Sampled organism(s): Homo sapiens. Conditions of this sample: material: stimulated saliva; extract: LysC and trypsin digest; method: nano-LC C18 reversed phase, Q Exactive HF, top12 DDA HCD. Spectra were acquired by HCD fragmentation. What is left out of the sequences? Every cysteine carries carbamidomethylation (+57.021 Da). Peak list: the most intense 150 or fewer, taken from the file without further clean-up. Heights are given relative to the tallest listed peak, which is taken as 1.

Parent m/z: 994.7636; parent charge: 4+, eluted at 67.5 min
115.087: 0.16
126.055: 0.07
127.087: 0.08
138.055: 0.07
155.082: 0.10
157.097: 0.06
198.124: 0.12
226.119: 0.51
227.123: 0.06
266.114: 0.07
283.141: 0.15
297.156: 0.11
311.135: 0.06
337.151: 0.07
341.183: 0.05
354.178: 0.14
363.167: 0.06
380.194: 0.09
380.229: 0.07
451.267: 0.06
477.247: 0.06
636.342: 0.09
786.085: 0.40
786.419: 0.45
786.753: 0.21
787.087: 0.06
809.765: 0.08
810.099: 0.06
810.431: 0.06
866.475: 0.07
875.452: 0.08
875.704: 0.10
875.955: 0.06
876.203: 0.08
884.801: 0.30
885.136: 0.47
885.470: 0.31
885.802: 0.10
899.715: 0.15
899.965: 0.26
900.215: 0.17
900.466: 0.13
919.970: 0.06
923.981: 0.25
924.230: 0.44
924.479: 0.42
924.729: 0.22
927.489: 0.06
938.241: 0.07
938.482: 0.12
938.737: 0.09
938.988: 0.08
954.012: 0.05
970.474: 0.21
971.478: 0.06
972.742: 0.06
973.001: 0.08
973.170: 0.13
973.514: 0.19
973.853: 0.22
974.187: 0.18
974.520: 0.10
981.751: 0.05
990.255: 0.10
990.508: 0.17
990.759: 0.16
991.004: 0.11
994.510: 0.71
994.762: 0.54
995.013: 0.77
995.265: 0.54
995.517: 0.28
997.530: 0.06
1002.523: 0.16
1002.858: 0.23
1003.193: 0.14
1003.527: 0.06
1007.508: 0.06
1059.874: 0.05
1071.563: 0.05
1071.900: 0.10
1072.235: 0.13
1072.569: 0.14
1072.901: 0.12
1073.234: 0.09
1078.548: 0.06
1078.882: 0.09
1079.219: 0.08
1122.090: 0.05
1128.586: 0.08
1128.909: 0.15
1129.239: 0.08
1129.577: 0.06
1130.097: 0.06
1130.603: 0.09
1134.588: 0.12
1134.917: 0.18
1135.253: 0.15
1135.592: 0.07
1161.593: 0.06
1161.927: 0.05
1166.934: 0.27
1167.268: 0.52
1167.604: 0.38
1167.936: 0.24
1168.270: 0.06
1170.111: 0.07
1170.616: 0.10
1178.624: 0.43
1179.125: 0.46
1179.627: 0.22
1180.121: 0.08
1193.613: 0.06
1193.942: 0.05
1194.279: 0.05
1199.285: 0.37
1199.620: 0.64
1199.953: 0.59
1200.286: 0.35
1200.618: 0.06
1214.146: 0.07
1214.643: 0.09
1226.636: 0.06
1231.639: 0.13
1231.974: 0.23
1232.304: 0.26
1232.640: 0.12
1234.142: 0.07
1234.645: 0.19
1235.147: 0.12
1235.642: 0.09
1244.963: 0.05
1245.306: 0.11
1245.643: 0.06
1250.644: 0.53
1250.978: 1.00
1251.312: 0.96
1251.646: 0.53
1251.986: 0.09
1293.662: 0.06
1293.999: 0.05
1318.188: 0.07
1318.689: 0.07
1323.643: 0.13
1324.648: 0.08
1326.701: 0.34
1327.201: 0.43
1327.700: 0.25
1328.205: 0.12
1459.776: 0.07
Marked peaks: 1250.978 (y38+++ M+1), 1251.312 (y38+++ M+2), 995.013 (precursor++++ M+2), 994.510 (precursor++++), 1199.620 (y36+++ M+1), 1199.953 (y36+++ M+2), 994.762 (precursor++++ M+1), 995.265 (precursor++++ M+3), 1251.646 (y38+++ M+3), 1250.644 (y38+++), 1167.268 (y35+++ M+1), 226.119 (b2+), 885.136 (y26+++ M+1), 1179.125 (y23++ M+1), 786.419 (y23+++ M+1), 924.230 (y37++++ M+1), 1327.201 (y26++ M+1), 1178.624 (y23++), 924.479 (y37++++ M+2), 786.085 (y23+++), 1167.604 (y35+++ M+2), 1199.285 (y36+++), 1200.286 (y36+++ M+3), 1326.701 (y26++), 885.470 (y26+++ M+2), 884.801 (y26+++), 1166.934 (y35+++), 1232.304 (y37+++ M+2), 1327.700 (y26++ M+2), 923.981 (y37++++), 1167.936 (y35+++ M+3), 1002.858 (y29+++ M+1), 1231.974 (y37+++ M+1), 1179.627 (y23++ M+2), 924.729 (y37++++ M+3), 970.474 (b11+), 786.753 (y23+++ M+2), 1134.917 (y34+++ M+1), 990.508 (precursor-NH3++++ M+1), 990.759 (precursor-NH3++++ M+2), 1002.523 (y29+++), 1135.253 (y34+++ M+2), 283.141 (b3+), 1003.193 (y29+++ M+2), 354.178 (int PQQ), 1323.643 (b14+), 1231.639 (y37+++), 198.124 (a2+), 1232.640 (y37+++ M+3), 1134.588 (y34+++), 1328.205 (y26++ M+3), 297.156 (int PQA), 991.004 (precursor-NH3++++ M+3), 155.082 (int GP), 885.802 (y26+++ M+3), 1170.616 (y23-NH3++ M+1), 990.255 (precursor-NH3++++), 380.194 (b4+), 1214.643 (y24++ M+1), 1078.882 (y32+++ M+1), 1130.603 (y22++ M+1), 809.765 (y24+++), 1079.219 (y32+++ M+2), 1324.648 (b14+ M+1), 127.087 (int GP-CO), 1180.121 (y23++ M+3), 1318.188 (y26-NH3++), 1214.146 (y24++), 1318.689 (y26-NH3++ M+1), 1135.592 (y34+++ M+3), 938.241 (y38++++), 266.114 (b3-NH3+), 1170.111 (y23-NH3++), 810.099 (y24+++ M+1), 927.489 (y27+++), 1130.097 (y22++), 971.478 (b11+ M+1), 810.431 (y24+++ M+2), 227.123 (b2+ M+1), 363.167 (b4-NH3+), 1078.548 (y32+++), 787.087 (y23+++ M+3), 1003.527 (y29+++ M+3), 477.247 (b5+), 341.183 (y3+)
First choice: PQGPPPPAGGNPQQPQAPPAGQPQGPPRPPQGGRPSRPPQ at M+1
Confidence: 90%
Not ruled out: none close
PTMs: none
Molecular formula: C173H268N58O51
Order taken from the database: P1-Q2, P7-A8, G9-N11, P12-Q13, P15-Q16, P19-R37, P38-Q40